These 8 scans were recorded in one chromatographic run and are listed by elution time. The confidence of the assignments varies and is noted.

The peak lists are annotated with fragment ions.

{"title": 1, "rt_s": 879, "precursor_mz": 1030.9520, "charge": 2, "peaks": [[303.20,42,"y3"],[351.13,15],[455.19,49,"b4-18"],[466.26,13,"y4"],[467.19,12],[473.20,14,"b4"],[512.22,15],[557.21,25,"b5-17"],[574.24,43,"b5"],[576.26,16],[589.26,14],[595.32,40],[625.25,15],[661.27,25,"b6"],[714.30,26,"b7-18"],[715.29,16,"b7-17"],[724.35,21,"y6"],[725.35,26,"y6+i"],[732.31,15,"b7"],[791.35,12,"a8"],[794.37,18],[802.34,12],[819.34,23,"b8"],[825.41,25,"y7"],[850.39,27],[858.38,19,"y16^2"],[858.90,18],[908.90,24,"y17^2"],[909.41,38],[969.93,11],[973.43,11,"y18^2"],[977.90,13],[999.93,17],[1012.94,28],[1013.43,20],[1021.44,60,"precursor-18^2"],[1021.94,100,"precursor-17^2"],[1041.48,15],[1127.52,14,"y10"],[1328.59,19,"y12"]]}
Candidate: NETQTSASNSSQTEEYVGK at M+1 - 0.90
Molecular formula: C82H130N24O38
Share of listed intensity explained: 64%
Observed mass: 2059.889 Da (M+1 peak)
Order not fixed by the main ion series: S10-Q12, V17-K19

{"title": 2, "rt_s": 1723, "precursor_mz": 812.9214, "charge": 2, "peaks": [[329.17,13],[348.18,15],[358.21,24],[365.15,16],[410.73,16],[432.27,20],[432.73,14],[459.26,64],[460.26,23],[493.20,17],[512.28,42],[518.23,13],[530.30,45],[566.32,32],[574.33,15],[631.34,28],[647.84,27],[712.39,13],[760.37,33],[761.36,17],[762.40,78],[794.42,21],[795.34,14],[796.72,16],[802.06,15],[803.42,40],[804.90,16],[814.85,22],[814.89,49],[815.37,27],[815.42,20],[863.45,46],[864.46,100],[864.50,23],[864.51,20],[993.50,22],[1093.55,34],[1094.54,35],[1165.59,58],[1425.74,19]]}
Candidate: no confident match
Observed mass: 1623.828 Da
Part of the spectrum fits: TPFIATETTSGLQTR/2 at m/z 811.92, with b4 = 459.26, b5 = 530.30, y5 = 574.33, b6 = 631.34, y8 = 863.45, y10 = 1093.55

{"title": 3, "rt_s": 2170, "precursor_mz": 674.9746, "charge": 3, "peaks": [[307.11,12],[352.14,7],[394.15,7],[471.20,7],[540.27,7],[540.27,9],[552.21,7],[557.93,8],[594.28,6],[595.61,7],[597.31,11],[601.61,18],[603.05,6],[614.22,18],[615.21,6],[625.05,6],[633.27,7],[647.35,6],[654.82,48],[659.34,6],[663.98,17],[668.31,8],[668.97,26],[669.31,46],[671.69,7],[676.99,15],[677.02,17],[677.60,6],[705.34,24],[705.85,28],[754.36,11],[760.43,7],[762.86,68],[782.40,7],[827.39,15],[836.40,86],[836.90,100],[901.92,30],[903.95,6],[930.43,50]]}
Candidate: unassigned
Observed mass: 2021.902 Da

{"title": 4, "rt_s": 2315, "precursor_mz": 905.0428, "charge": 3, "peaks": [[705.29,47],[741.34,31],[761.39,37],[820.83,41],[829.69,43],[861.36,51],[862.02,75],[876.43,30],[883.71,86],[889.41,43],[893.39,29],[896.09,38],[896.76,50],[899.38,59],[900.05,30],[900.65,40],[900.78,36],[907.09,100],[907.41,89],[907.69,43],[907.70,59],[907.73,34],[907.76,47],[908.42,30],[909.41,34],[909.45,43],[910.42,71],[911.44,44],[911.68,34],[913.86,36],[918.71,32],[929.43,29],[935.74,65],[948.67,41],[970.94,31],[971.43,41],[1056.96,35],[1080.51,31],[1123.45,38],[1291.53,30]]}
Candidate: no reliable match
Observed mass: 2712.107 Da

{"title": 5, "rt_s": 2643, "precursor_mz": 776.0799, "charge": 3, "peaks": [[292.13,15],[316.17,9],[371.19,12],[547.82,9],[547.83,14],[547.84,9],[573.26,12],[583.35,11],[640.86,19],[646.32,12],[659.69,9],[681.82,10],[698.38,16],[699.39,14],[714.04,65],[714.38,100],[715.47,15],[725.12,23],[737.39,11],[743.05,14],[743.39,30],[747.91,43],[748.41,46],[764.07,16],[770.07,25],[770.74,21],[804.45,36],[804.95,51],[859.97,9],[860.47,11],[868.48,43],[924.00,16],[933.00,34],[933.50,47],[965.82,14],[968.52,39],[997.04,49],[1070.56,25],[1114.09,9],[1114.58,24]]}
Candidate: unidentified
Observed mass: 2325.218 Da

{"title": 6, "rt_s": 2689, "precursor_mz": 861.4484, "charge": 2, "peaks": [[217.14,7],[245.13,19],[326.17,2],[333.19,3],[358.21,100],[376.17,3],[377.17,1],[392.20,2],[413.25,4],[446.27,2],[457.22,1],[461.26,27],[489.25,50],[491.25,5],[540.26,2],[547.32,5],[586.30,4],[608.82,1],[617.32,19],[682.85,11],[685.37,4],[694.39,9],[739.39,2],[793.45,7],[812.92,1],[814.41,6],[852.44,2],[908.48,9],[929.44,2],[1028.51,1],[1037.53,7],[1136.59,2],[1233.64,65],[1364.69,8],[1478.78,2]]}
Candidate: no peptide assigned
Observed mass: 1720.882 Da

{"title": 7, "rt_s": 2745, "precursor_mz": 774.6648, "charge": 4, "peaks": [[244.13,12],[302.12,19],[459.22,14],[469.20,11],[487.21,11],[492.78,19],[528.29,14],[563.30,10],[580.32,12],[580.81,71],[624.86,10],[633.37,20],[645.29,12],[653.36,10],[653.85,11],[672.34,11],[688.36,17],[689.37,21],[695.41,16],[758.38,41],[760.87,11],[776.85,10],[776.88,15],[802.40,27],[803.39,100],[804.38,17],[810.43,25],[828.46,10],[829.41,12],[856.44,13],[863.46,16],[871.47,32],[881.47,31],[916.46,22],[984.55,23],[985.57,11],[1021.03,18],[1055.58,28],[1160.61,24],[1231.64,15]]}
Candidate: no peptide assigned
Observed mass: 3094.630 Da

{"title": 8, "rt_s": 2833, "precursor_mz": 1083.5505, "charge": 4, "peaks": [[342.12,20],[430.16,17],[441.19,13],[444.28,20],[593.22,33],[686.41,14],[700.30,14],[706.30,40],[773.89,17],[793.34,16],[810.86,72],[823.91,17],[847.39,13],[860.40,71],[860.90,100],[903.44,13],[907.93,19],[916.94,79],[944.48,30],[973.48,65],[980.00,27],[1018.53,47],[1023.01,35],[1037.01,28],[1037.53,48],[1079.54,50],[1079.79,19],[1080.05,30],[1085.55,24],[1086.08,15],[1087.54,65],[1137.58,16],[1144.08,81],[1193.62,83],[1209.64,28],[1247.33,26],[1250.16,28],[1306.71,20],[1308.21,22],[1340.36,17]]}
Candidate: no reliable match
Observed mass: 4330.173 Da

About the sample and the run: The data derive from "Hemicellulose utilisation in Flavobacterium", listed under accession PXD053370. The sample analysed here came from Flavobacterium sp. F52. The digest was prepared with trypsin. Tandem mass spectra were obtained on Orbitrap Fusion.